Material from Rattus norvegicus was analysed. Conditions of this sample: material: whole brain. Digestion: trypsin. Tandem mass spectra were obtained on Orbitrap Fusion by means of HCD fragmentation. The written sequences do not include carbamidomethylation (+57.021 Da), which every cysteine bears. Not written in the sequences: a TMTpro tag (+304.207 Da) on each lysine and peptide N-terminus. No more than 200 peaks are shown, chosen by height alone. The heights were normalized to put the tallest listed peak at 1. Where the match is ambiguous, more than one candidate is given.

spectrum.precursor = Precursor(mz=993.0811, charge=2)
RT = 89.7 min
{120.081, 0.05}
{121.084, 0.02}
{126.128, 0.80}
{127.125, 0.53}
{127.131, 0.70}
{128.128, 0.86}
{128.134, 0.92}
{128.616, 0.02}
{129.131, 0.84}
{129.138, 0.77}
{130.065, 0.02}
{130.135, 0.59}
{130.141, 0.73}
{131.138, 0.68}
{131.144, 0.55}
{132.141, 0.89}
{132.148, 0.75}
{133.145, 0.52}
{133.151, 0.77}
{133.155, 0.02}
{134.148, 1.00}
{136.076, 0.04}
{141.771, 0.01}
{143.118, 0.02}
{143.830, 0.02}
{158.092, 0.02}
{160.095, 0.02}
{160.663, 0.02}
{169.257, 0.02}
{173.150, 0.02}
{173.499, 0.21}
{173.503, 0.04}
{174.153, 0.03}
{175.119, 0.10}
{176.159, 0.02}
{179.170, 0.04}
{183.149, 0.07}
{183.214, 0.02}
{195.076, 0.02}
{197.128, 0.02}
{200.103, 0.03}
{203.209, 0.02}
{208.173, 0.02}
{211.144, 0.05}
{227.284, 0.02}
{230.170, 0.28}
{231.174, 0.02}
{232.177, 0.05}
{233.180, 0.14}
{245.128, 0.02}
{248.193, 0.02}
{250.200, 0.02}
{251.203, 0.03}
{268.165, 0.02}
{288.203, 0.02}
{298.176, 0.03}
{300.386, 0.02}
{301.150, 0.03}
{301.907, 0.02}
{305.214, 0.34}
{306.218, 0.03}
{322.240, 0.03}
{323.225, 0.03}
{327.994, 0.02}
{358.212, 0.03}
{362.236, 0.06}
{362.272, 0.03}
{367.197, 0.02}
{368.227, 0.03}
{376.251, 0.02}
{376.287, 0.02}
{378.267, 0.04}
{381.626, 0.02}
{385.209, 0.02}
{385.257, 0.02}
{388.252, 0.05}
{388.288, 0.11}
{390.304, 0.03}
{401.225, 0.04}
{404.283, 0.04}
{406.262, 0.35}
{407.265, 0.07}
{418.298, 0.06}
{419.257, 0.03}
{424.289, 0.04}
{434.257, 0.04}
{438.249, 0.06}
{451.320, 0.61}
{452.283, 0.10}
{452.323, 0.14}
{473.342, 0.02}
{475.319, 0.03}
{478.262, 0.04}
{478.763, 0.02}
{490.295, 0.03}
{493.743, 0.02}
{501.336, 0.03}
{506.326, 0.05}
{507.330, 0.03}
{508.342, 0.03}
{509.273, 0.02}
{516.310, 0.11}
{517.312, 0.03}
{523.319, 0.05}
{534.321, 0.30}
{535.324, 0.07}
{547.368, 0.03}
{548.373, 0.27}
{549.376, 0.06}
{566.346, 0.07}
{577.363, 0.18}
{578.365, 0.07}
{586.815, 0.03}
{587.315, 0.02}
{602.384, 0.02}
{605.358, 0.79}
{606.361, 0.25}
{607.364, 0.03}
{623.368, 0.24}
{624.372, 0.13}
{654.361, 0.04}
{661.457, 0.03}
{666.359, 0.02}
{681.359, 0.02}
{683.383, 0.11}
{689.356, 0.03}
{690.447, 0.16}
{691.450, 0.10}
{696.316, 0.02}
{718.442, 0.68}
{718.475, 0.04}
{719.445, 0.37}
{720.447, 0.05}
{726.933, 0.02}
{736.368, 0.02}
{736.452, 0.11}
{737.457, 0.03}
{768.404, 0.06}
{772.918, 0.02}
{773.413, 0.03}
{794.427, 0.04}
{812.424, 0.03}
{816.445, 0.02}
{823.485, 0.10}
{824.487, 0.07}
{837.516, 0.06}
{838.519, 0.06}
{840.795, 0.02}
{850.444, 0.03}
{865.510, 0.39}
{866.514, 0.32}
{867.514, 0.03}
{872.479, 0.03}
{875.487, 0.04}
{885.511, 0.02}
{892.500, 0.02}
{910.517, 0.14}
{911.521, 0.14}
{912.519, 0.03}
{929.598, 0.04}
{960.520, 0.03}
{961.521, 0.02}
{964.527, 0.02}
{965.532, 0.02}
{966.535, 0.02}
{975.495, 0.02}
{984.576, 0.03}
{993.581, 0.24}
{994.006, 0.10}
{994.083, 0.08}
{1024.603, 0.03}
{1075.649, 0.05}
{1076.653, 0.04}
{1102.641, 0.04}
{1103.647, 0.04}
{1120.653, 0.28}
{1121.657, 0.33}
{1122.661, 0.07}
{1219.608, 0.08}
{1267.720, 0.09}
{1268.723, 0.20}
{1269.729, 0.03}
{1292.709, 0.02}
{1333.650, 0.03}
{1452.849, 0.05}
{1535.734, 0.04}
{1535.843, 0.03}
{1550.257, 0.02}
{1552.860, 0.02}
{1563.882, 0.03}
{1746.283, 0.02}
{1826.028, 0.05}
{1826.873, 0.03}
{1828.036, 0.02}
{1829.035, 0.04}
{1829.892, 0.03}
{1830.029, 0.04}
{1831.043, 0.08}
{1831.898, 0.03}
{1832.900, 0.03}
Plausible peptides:
1. TQAIFPISSLGDK, confident
Modified residues: only the fixed ones
Chemical formula: C78[13C]14H151N17[15N]4O26
Precursor error: -0.7 ppm
Cleavages seen: 11 of 12
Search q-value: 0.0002
From protein: Protein 4.2 (Epb42, A6HPL9)
Protein positions: 75-87
Protein's organism: Rattus norvegicus
Observed mass: 1984.148 Da
Stretches of unproven order: P6-I7
Assignments:
mz,ion
120.08,imm F
126.13,reporter
127.13,reporter
127.13,reporter
128.13,reporter
128.13,reporter
129.13,reporter
129.14,reporter
130.14,reporter
130.14,reporter
131.14,reporter
131.14,reporter
132.14,reporter
132.15,reporter
133.15,reporter
133.15,reporter
133.16,reporter
134.15,reporter
183.15,int(PI-CO)
200.10,int(QA)
211.14,int(PI)
245.13,int(FP)
298.18,int(PIS)
305.21,tag ion
306.22,tag ion isotope
358.21,int(IFP)
378.27,a1
385.21,int(PISS)
406.26,b1
407.27,b1 isotope
451.32,y1
452.32,y1 isotope
506.33,a2
507.33,a2 isotope
516.31,b2-H2O
517.31,b2-H2O isotope
534.32,b2
535.32,b2 isotope
566.35,y2
577.36,a3
578.37,a3 isotope
605.36,b3
606.36,b3 isotope
607.36,b3 2nd isotope
623.37,y3
624.37,y3 isotope
690.45,a4
691.45,a4 isotope
718.44,b4
719.45,b4 isotope
720.45,b4 2nd isotope
736.45,y4
737.46,y4 isotope
823.49,y5
824.49,y5 isotope
837.52,a5
838.52,a5 isotope
865.51,b5
866.51,b5 isotope
867.51,b5 2nd isotope
892.50,y6-H2O
910.52,y6
911.52,y6 isotope
912.52,y6 2nd isotope
984.58,prec-NH3++
1075.65,b7
1076.65,b7 isotope
1102.64,y8-H2O
1103.65,y8-H2O isotope
1120.65,y8
1121.66,y8 isotope
1122.66,y8 2nd isotope
1267.72,y9